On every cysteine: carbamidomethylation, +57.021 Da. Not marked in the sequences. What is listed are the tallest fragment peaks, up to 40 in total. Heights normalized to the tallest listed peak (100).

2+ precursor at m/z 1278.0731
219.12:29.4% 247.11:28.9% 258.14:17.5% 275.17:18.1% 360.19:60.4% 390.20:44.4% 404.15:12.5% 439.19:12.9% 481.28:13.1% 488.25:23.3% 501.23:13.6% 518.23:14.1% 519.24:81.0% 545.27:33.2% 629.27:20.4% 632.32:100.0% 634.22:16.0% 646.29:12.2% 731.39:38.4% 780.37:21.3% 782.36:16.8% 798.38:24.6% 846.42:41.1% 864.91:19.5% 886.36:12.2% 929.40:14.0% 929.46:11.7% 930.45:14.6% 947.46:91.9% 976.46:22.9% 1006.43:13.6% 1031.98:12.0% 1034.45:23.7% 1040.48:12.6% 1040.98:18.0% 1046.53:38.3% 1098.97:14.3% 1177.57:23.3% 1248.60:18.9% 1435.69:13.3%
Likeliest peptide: M[+15.9949]VIQGPSS[+79.9663]PQGEAMVTDVLEDQK
How sure: probable, 95%
Other contenders: M[+15.9949]VIQGPS[+79.9663]SPQGEAMVTDVLEDQK (outside chance, 5%)
Elemental formula: C103H172N27O42PS2
Error: -0.6 ppm
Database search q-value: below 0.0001
Protein: TP53-binding protein 1 (TP53BP1, Q12888)
Location: 1107-1129
Protein's organism: Homo sapiens
Stretches of unproven order: M1-V2, P6-E12, Q22-K23
Fragment annotation for the leading candidate: 275.17 y2; 390.20 y3; 519.24 y4; 632.32 y5; 731.39 y6; 846.42 y7; 947.46 y8; 1046.53 y9; 1177.57 y10; 1248.60 y11; 1034.45 y19++; 247.11 b2; 360.19 b3; 488.25 b4; 545.27 b5; 258.14 y2-NH3; 501.23 y4-H2O; 929.46 y8-H2O; 930.45 y8-NH3; 864.91 y16-H3PO4++; 481.28 b5-CH4SO; 798.38 b8-H3PO4; 219.12 a2; 634.22 internal-PSS[+79.9663]PQG

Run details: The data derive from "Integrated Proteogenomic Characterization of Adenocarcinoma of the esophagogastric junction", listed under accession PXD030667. The sample was sourced from Homo sapiens. The protein sample was treated with trypsin for digestion. MS used: autoflex.